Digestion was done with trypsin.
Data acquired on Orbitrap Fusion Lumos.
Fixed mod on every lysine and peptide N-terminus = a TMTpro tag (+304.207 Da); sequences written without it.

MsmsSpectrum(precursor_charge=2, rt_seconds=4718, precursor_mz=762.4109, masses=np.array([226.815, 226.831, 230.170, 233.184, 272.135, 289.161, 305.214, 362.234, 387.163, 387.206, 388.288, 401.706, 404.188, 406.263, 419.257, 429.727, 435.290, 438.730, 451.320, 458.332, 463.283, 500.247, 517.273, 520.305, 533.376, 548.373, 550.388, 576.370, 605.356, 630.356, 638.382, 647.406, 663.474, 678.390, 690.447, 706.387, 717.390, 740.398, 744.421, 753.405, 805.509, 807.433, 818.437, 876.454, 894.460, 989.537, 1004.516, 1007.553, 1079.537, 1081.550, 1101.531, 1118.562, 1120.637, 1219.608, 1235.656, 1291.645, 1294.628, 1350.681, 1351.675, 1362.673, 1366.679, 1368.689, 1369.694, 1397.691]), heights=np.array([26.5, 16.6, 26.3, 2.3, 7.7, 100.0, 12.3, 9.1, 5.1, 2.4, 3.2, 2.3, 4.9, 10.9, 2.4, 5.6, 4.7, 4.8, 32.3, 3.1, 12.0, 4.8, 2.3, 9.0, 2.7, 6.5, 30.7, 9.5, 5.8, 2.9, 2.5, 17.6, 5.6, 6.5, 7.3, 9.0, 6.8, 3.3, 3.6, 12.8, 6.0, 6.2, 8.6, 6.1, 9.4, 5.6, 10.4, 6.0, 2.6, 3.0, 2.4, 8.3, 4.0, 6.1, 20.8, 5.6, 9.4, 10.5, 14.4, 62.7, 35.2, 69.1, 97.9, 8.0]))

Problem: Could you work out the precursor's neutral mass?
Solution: The calculation (m/z − 1.00728) × 2 returns 1522.807 Da.

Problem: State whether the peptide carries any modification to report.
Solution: Yes, this peptide carries deamidation on N8.

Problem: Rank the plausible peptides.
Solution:
* TNWTSLLN(+0.98)GGR | secure

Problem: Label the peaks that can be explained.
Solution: 289.161 -> y3, 404.188 -> y4, 517.273 -> y5, 630.356 -> y6, 717.390 -> y7, 818.437 -> y8, 1004.516 -> y9, 1118.562 -> y10, 406.263 -> b1, 520.305 -> b2, 706.387 -> b3, 807.433 -> b4, 894.460 -> b5, 1007.553 -> b6, 1120.637 -> b7, 1235.656 -> b8, 272.135 -> y3-NH3, 387.163 -> y4-NH3, 500.247 -> y5-NH3, 1101.531 -> y10-NH3, 876.454 -> b5-H2O, 989.537 -> b6-H2O, 678.390 -> a3, 753.405 -> precursor-H2O²⁺, 305.214 -> whole tag